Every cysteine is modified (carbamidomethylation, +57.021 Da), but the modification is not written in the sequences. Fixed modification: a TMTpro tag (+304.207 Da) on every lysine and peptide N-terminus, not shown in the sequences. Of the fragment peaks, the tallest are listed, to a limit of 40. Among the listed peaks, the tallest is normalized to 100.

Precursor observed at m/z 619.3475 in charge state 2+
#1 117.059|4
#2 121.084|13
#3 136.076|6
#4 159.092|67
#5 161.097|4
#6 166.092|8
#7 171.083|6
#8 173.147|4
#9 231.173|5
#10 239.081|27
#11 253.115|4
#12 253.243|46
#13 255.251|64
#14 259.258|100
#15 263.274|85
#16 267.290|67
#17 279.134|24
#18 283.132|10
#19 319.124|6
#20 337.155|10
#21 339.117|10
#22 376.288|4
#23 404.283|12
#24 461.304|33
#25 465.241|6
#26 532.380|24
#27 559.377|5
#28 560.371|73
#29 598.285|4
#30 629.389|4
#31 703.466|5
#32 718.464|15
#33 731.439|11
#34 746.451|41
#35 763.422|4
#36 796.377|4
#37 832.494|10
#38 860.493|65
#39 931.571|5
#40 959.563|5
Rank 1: VGVWNVPY (prob. 0.98)
Modified residues: only the fixed ones
Precursor mass error: -1.9 ppm
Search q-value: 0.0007
Measured neutral mass: 1236.680 Da
Residues the ladder does not order: P7-Y8
Peak annotations:
136.076 → Y immonium
159.092 → W immonium
279.134 → y2
376.288 → a1
404.283 → b1
461.304 → b2
532.380 → a3
560.371 → b3
746.451 → b4
832.494 → a5
860.493 → b5
931.571 → a6
959.563 → b6

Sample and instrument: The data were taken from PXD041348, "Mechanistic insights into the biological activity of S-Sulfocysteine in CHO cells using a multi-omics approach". Organism(s): Cricetulus griseus. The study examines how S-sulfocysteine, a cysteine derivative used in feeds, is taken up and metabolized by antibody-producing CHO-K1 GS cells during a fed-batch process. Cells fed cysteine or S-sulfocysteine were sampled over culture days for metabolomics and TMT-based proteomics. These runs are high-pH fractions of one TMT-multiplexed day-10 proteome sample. Protein digestion was performed with trypsin. Measured on timsTOF Pro.